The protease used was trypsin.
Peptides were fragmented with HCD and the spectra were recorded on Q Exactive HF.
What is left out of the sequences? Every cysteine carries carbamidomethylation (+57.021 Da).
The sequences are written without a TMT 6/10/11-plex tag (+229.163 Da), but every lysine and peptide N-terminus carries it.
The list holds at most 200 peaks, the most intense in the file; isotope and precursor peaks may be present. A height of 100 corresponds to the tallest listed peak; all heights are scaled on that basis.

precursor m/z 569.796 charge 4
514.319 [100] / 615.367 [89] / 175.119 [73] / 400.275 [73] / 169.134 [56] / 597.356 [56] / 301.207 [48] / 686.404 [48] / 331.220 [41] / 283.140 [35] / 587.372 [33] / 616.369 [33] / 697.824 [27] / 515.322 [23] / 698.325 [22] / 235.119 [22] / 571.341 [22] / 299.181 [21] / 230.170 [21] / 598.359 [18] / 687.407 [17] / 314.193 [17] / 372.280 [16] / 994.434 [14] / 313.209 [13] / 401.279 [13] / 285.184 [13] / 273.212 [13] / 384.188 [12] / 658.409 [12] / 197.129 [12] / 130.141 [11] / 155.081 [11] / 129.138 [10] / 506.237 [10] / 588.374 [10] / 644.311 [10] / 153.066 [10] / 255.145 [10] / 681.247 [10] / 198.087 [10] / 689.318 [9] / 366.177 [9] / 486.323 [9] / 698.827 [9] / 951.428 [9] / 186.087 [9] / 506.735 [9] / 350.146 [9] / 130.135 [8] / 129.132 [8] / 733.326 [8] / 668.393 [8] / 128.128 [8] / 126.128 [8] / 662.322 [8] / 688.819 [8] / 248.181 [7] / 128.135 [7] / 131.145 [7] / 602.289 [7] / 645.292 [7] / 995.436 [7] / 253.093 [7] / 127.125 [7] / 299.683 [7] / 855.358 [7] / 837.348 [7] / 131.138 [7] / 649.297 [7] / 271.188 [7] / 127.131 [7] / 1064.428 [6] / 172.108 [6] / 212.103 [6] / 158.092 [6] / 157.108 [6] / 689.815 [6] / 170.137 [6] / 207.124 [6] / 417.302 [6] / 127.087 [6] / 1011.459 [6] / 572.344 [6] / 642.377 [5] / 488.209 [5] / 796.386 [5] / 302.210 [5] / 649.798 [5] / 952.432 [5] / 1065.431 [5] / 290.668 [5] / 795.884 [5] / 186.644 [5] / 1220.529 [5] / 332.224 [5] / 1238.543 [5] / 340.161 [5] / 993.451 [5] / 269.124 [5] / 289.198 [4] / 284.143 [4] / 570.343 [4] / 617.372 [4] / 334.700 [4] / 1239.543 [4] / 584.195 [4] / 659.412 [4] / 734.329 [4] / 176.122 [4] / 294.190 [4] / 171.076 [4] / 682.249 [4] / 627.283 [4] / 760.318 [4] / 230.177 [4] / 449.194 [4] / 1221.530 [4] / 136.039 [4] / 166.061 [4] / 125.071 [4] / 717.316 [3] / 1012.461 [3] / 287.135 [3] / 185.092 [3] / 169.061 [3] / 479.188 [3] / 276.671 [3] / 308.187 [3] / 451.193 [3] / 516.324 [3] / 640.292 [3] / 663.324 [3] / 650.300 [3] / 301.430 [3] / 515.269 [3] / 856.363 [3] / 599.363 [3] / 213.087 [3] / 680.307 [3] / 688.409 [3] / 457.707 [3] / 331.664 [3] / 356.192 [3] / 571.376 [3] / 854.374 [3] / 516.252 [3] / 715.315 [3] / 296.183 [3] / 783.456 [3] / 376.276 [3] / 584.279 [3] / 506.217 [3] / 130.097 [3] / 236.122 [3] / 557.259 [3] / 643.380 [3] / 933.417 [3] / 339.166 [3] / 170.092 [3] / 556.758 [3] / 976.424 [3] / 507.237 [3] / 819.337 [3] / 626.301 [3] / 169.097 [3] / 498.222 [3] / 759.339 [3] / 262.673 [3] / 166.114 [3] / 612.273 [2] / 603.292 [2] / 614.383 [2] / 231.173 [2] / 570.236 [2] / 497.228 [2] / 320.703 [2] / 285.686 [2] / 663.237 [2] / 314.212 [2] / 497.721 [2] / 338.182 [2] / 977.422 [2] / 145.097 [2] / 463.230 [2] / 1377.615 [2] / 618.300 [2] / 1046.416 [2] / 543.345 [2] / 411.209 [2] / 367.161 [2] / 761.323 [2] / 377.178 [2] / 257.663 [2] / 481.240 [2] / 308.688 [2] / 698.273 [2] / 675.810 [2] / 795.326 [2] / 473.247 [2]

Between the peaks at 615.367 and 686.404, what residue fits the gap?
The gap comes to 71.037. The residue that fits is alanine (A), residue mass 71.037.

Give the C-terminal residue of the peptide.
Arginine [R].

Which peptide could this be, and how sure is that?
AVNTAPVPGQTPHDESDRR (0.99)

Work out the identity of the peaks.
  514.319 b3
  615.367 b4
  175.119 y1
  400.275 b2
  169.134 internal-PV-CO
  597.356 b4-H2O
  301.207 b1
  686.404 b5
  331.220 y2
  283.140 internal-PGQ
  587.372 a4
  616.369 b4 M+1
  697.824 y12 2+
  515.322 b3 M+1
  698.325 y12 2+ M+1
  235.119 internal-PH
  230.170 cleaved tag
  598.359 b4-H2O M+1
  687.407 b5 M+1
  314.193 y2-NH3
  372.280 a2
  994.434 y8-NH3
  313.209 y2-H2O
  401.279 b2 M+1
  273.212 a1
  384.188 internal-NTAP
  658.409 a5
  197.129 internal-PV
  130.141 tag reporter
  155.081 internal-PG
  129.138 tag reporter
  506.237 y8 2+
  588.374 a4 M+1
  644.311 y5-H2O
  681.247 internal-PHDESD
  689.318 y12-H2O 2+ M+1
  486.323 a3
  698.827 y12 2+ M+2
  186.087 internal-GQ
  506.735 y8 2+ M+1
  350.146 internal-PHD
  130.135 tag reporter
  129.132 tag reporter
  668.393 b5-H2O
  128.128 tag reporter
  126.128 tag reporter
  662.322 y5
  688.819 y12-H2O 2+
  128.135 tag reporter
  131.145 tag reporter
  645.292 y5-NH3
  995.436 y8-NH3 M+1
  253.093 internal-HD
  127.125 tag reporter
  131.138 tag reporter
  649.297 y11 2+
  127.131 tag reporter
  158.092 y1-NH3
  157.108 y1-H2O
  689.815 y12-H2O 2+ M+2
  170.137 internal-PV-CO M+1
  207.124 internal-PH-CO
  127.087 internal-PG-CO
  1011.459 y8
  488.209 internal-ESDR
  796.386 y14 2+ M+1
  302.210 b1 M+1
  649.798 y11 2+ M+1
  795.884 y14 2+
  332.224 y2 M+1
  993.451 y8-H2O
  269.124 internal-NTA-H2O
  284.143 internal-PGQ M+1
  617.372 b4 M+2
  659.412 a5 M+1
  176.122 y1 M+1
  682.249 internal-PHDESD M+1
  760.318 y6-NH3
  449.194 y7-NH3 2+
  1012.461 y8 M+1
  287.135 internal-NTA
  479.188 internal-PHDE
  451.193 internal-TPHD
  516.324 b3 M+2
  640.292 y11-H2O 2+
  663.324 y5 M+1
  650.300 y11 2+ M+2
  515.269 y4-H2O
  599.363 b4-H2O M+2
  688.409 b5 M+2
  457.707 y7 2+
  331.664 y5 2+
  516.252 y4-NH3
  783.456 b6
  236.122 internal-PH M+1
  557.259 y9 2+ M+1
  556.758 y9 2+
  507.237 y8 2+ M+2
  626.301 y17 3+
  169.097 internal-AP
  498.222 y8-NH3 2+ M+1
  759.339 y6-H2O
  166.114 y2 2+
  612.273 y10-NH3 2+
  231.173 cleaved tag M+1
  497.228 y8-H2O 2+
  314.212 y2-H2O M+1
  497.721 y8-NH3 2+
  1377.615 y12-NH3
  618.300 internal-PGQTPH
  761.323 y6-NH3 M+1
  481.240 internal-PGQTP

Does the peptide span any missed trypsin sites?
1; cleavage was missed after R18.

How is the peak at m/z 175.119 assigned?
m/z 175.119, ion y1, the last residue (R), charge 1+.

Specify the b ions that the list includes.
b1, b2, b3, b4, b5 and b6.